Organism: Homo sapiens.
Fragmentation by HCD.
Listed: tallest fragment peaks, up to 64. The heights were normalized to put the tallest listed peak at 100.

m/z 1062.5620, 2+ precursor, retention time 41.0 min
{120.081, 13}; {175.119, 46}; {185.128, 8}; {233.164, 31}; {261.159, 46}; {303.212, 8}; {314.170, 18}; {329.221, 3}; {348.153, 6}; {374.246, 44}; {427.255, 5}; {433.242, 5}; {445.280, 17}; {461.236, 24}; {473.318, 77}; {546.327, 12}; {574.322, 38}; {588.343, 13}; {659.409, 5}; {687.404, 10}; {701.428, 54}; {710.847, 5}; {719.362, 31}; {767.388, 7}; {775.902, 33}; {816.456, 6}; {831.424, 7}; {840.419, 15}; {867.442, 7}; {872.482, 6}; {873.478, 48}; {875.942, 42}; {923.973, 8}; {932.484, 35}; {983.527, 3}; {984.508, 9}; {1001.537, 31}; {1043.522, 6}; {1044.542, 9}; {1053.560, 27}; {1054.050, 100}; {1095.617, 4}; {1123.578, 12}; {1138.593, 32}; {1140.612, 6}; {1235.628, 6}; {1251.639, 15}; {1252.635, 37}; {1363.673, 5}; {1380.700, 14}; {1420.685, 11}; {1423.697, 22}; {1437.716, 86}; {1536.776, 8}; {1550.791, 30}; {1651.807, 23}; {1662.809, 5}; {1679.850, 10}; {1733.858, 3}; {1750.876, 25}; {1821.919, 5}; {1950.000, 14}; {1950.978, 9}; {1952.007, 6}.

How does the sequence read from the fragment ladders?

Given a precursor m/z of 1062.5620 and a charge of 2+, the neutral mass equals 2123.109 Da.

Stepping through the y ions from the C-terminus, beginning from water plus a proton (19.018):
y1 175.119: +156.101 = R
y2 303.212: +128.093 = K
y4 473.318: +170.106 = a mass that would fit A + V, or G + L/I
y5 588.343: +115.025 = D
y6 701.428: +113.085 = L/I
y7 816.456: +115.028 = D
y8 873.478: +57.022 = G
y9 1001.537: +128.059 = Q
y10 1138.593: +137.056 = H
y11 1252.635: +114.042 = N
y12 1380.700: +128.065 = Q
y13 1437.716: +57.016 = G
y14 1550.791: +113.075 = L/I
y15 1679.850: +129.059 = E
Intact peptide (MH+) less the final y ion: 444.27 = residues left unassigned

Reading the b ions from the N-terminus, with a proton (1.007) as the start:
b2 261.159: +260.152 = a mass that would fit F + L/I
b3 374.246: +113.087 = L/I
b4 445.280: +71.034 = A
b5 574.322: +129.042 = E
b6 687.404: +113.082 = L/I
b8 872.482: +185.078 = a mass that would fit A + N, or G + Q
b10 1123.578: +251.096 = a mass that would fit H + N
b11 1251.639: +128.061 = Q
b13 1423.697: +172.058 = a mass that would fit D + G
b14 1536.776: +113.079 = L/I
b15 1651.807: +115.031 = D
b16 1750.876: +99.069 = V
b17 1821.919: +71.043 = A
b18 1950.000: +128.081 = K
Last b ion to MH+ minus water: 156.11 = R

The steps fix [gap 260.152]LAELGQNHQGDLDVAKR, where a mass stands for residues that they leave open. L is written for L/I.

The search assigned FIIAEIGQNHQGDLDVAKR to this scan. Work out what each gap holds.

260.152 Da is FI, whose residues add up to 260.152.
Calculated mass 2123.112 Da; observed 2123.109 Da.

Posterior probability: 99%
Fragment matches:
- p-NH3++, 1054.05
- y13, 1437.72
- y4, 473.32
- y6, 701.43
- y8, 873.48
- y1, 175.12
- b2, 261.16
- b3, 374.25
- b16++, 875.94
- b5, 574.32
- y11, 1252.64
- y17++, 932.48
- y14++, 775.90
- y10, 1138.59
- y13++, 719.36
- y9, 1001.54
- a2, 233.16
- y14, 1550.79
- p-H2O++, 1053.56
- b16, 1750.88
- b15, 1651.81
- b13, 1423.70
- internal IAE, 314.17
- b4, 445.28
- y15++, 840.42
- b11, 1251.64
- y12, 1380.70
- b18, 1950.00
- y5, 588.34
- imm F, 120.08
- b10, 1123.58
- a5, 546.33
- y13-NH3, 1420.69
- b6, 687.40
- y15, 1679.85
- y9-NH3, 984.51
- y17-NH3++, 923.97
- y2, 303.21
- b14, 1536.78
- internal IA, 185.13
- y14-NH3++, 767.39
- y15-H2O++, 831.42
- b8, 872.48
- y7, 816.46
- y11-NH3, 1235.63
- y12-NH3, 1363.67
- a6, 659.41
- y13-NH3++, 710.85
- b17, 1821.92
- internal IIAE, 427.26
- y15-NH3, 1662.81
- b16-NH3, 1733.86
- y9-H2O, 983.53